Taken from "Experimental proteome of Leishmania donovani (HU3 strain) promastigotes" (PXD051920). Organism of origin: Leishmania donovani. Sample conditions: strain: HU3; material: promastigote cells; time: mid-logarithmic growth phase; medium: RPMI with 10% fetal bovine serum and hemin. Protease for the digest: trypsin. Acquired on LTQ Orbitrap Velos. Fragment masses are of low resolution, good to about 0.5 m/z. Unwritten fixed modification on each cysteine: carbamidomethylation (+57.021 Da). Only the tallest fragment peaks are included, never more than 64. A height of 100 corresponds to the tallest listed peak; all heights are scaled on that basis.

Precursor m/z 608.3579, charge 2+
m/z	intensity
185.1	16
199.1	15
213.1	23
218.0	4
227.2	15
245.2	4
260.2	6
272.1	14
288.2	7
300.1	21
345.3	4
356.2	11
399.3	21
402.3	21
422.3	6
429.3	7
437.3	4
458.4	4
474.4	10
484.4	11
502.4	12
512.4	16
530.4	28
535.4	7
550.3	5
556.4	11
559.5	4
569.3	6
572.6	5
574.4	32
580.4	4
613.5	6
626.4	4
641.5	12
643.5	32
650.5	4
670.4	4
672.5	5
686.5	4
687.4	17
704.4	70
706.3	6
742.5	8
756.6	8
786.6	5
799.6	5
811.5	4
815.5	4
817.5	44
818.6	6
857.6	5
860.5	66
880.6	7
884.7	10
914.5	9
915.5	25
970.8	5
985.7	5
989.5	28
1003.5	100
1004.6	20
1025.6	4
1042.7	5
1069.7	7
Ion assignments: 260.2 is y2 +LK; 474.4 is y4 +DV; 288.2 is y5^2+ +T; 704.4 is y6 +E; 817.5 is y7 +L; 1003.5 is y8 +W; 502.4 is y8^2+; 213.1 is b2 +LV; 399.3 is b3 +W; 512.4 is b4 +L; 641.5 is b5 +E; 742.5 is b6 +T; 857.6 is b7 +D; 1069.7 is b9 +VL; 686.5 is y6-H2O; 687.4 is y6-NH3; 799.6 is y7-H2O; 185.1 is a2; 484.4 is a4; 818.6 is y7 13C; 1004.6 is y8 13C
Rank 1: LVWLETDVLK
Confidence: 99%
Elemental formula: C58H94N12O16
Monoisotopic mass: 1214.6911 Da
Intensity explained: 47%
Neutral mass: 1214.701 Da